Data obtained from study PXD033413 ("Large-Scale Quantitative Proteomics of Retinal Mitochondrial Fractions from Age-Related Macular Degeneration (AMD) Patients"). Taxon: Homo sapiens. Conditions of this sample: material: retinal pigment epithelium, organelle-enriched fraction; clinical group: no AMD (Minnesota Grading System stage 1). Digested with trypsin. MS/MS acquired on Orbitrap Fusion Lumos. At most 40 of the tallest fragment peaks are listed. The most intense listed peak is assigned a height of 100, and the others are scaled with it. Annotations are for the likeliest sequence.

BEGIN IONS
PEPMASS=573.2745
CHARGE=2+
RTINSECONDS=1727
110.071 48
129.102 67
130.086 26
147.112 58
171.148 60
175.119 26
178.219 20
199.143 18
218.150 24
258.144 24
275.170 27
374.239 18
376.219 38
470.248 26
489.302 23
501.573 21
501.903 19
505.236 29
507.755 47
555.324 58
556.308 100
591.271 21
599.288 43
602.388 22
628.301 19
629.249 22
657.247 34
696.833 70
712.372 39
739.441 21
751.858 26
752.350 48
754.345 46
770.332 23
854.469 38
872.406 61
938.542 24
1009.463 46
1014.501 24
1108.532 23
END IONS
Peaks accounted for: immonium H 110.071, y1-H2O 129.102, y1-NH3 130.086, y1 147.112, y2 218.150, y4 376.219, y5 489.302, y9(2+) 507.755, y6 602.388, a5 629.249, b5 657.247, y7 739.441, b6 770.332, y8 854.469, y9 1014.501
Peptide: MC(+57.02)DHLISAAK
Reliability: 0.99
Error: -2.1 ppm; Share of listed intensity explained: 36%; Bond coverage: 8 of 9; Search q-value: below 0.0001; Taxon: Homo sapiens
Probable co-eluting peptide: VVQHFVHC(+57.02)IETHGR (3+, m/z 573.62): y1 175.119, b2 199.143, y4 470.248, y5 599.288, y6 712.372, y7 872.406, y8 1009.463, y9 1108.532